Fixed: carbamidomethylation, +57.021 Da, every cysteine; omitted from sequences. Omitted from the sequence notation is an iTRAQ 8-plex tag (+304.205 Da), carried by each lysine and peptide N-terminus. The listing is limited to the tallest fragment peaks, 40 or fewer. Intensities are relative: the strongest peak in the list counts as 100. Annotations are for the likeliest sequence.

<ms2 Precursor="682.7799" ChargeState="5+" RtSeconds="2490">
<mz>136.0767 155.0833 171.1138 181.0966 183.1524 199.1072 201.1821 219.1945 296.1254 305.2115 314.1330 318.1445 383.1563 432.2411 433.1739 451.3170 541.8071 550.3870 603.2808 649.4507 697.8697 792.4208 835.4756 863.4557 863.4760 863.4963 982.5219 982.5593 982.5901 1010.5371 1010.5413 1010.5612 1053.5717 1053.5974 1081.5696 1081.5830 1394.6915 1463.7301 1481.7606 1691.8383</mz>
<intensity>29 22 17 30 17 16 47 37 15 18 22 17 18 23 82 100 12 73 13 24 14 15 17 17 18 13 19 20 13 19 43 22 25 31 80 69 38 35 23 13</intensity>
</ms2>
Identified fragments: y1 (451.3170), y2 (550.3870), y3 (649.4507), b4 (792.4208), b5 (863.4760), b5^2+ (432.2411), b6 (1010.5413), b7 (1081.5830), b10 (1394.6915), b11 (1481.7606), b11-18 (1463.7301), a5 (835.4756), int. PG (155.0833), int. VA (171.1138), int. PT-18 (181.0966), int. PT (199.1072), int. PTD-18 (296.1254), int. PTD (314.1330), int. PGY (318.1445), int. PGYD (433.1739), int. PGYDVA (603.2808), imm. Y (136.0767), tag ion (305.2115)
Likeliest peptide: RMEAAFAPTDSPLPTIPGYDVAGVVVK
Match probability: 90%
Theoretical neutral mass: 3408.8577 Da
Mass error: +1.6 ppm
Intensity explained: 65%
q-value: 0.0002
Protein match: Enoyl reductase (ER) domain-containing protein (Ahy_A06g029967, A0A445CUR8)
Location: 56-82
Precursor neutral mass: 3408.863 Da

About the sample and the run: The sample originates from Arachis hypogaea. Enzyme: trypsin. Spectrometer: TripleTOF 5600.